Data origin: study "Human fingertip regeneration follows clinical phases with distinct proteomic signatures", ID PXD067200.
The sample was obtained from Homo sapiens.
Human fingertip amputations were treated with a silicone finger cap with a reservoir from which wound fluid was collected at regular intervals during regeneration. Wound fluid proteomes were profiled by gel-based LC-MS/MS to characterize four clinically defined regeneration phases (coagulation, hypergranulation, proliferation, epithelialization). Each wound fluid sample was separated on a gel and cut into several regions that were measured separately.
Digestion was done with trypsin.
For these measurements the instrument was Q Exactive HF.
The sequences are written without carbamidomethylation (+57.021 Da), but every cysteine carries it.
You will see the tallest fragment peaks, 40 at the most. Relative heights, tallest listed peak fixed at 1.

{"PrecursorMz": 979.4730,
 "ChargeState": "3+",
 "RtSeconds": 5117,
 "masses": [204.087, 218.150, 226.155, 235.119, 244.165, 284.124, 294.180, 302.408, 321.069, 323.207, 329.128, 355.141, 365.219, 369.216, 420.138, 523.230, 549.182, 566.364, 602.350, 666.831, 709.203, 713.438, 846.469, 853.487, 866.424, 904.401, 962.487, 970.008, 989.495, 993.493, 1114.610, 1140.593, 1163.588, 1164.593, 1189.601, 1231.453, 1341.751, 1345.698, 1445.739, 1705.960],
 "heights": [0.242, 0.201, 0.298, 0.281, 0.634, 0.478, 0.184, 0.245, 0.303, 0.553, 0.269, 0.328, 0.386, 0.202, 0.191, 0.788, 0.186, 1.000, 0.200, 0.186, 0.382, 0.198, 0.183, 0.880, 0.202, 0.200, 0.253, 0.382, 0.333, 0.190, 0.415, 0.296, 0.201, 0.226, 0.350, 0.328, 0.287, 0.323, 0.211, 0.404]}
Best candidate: CCVECPPCPAPPVAGPS(+27.99)VFLFPPKPK
Confidence: very low, 35%
Could also be: anything else (moderate, 65%)
Precursor neutral mass: 2935.397 Da
Fragment annotation: y2-H2O (226.16), y2 (244.17), internal PPV (294.18), b2 (321.07), internal PPK (323.21), internal CPA (329.13), internal CPP (355.14), internal APPV (365.22), b3 (420.14), internal PPCPA (523.23), b4 (549.18), y5 (566.36), b5 (709.20), y6 (713.44), y16^2 (853.49), y21^2 (1114.61), b10 (1231.45), y12 (1341.75), y16 (1705.96)